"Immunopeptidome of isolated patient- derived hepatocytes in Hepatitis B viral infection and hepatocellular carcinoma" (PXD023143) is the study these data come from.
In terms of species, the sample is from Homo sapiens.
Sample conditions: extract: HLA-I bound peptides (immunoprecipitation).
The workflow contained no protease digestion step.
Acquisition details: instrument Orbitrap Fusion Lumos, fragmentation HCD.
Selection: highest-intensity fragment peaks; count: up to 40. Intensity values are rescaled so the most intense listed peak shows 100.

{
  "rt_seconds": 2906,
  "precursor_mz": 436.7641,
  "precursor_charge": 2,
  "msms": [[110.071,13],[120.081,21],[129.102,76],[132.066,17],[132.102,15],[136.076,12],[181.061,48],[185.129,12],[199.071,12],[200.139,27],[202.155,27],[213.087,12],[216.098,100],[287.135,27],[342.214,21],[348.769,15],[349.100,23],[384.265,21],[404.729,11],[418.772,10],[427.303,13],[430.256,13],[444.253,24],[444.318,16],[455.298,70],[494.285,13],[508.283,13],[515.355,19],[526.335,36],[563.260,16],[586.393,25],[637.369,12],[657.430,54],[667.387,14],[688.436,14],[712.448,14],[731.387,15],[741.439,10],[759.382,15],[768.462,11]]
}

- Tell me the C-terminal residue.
  The residue is leucine or isoleucine (L/I).

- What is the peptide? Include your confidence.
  {"SQAAAKLAL": 0.99}

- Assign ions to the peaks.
  y(1) = 132.102, y(2)-H2O = 185.129, b(2)-NH3 = 199.071, b(2) = 216.098, b(3) = 287.135, int. AAAK = 342.214, y(4) = 444.318, y(5) = 515.355, y(6) = 586.393, y(7) = 657.430, y(8)-NH3 = 768.462

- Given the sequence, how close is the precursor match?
  The m/z should be 436.7636 in theory, so the error is +1.1 ppm.